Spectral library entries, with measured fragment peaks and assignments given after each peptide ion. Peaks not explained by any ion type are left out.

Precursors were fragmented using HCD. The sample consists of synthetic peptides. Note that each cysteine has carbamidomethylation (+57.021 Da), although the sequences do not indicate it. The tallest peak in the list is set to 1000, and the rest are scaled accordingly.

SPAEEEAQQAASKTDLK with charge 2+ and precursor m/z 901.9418
129.102: I = 47 y1-H2O
147.113: I = 76 y1
157.097: I = 30 a2
185.092: I = 41 b2
256.130: I = 45 b3
260.197: I = 478 y2
298.140: I = 34 internal PAE
375.227: I = 69 y3
385.173: I = 98 b4
427.186: I = 30 internal PAEE
476.271: I = 122 y4
514.215: I = 119 b5
604.365: I = 82 y5
625.248: I = 35 b6-H2O
643.260: I = 143 b6
691.397: I = 148 y6
709.862: I = 63 y13²⁺
714.291: I = 108 b7
762.433: I = 146 y7
772.350: I = 204 b15²⁺
774.385: I = 76 y14²⁺
809.901: I = 129 y15²⁺
819.888: I = 29 b16-H2O²⁺
820.383: I = 33 b16-NH3²⁺
828.887: I = 124 b16²⁺
833.474: I = 181 y8
842.353: I = 126 b8
858.428: I = 114 y16²⁺
892.934: I = 800 p-H2O²⁺
893.433: I = 1000 p-NH3²⁺
944.507: I = 39 y9-NH3
961.529: I = 184 y9
970.417: I = 83 b9
1041.448: I = 96 b10
1089.595: I = 143 y10
1112.487: I = 73 b11
1160.621: I = 189 y11
1199.523: I = 38 b12
1289.682: I = 111 y12
1327.607: I = 44 b13
1418.716: I = 95 y13
1428.675: I = 46 b14
1543.688: I = 321 b15
1656.786: I = 49 b16
Posterior probability: 99%